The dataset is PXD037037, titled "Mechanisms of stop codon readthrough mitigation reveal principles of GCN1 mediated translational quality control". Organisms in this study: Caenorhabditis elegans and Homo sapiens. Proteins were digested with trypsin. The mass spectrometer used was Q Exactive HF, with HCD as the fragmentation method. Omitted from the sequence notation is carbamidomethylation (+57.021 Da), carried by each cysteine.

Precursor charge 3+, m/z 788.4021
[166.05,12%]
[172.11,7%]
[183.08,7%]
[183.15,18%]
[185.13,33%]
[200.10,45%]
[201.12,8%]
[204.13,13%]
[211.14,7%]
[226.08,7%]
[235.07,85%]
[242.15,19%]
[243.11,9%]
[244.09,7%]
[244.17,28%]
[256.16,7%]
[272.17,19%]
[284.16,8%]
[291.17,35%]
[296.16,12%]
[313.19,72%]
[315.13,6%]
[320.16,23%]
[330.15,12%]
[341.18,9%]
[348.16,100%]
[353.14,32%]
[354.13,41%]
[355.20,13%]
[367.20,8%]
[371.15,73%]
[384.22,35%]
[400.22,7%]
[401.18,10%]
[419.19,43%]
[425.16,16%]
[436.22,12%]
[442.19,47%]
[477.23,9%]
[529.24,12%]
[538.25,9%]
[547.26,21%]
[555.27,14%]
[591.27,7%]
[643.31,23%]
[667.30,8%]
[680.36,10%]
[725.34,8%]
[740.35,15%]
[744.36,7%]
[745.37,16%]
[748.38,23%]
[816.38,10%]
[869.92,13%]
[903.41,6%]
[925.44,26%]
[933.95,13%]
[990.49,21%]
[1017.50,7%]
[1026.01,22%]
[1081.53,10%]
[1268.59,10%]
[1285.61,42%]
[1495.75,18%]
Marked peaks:
ion	m/z
b3	313.19
y12	1285.61
b4	384.22
y3	291.17
b2	185.13
y17-NH3++	925.44
y12++	643.31
y14++	748.38
y19++	1026.01
y18++	990.49
y14	1495.75
y17++	933.95
y16++	869.92
y2	204.13
b3-NH3	296.16
y20-NH3++	1081.53
y8	816.38
y12-NH3	1268.59
y5	477.23
b4-NH3	367.20
y19-NH3++	1017.50
y6	591.27
y9	903.41
Peptide: ALQALQNEPIPERSPQNGESGK - near certain
Modified residues: none
Calculated mass: 2362.1877 Da
Share of listed intensity explained: 35%
Bond coverage: 13 of 21
Source protein: Double-stranded RNA-binding protein Staufen homolog 2 (STAU2, Q9NUL3)
Residues whose order the peaks leave open: A1-L2, N7-E8, P9-I10, P11-R13, P15-Q16, G18-E19, G21-K22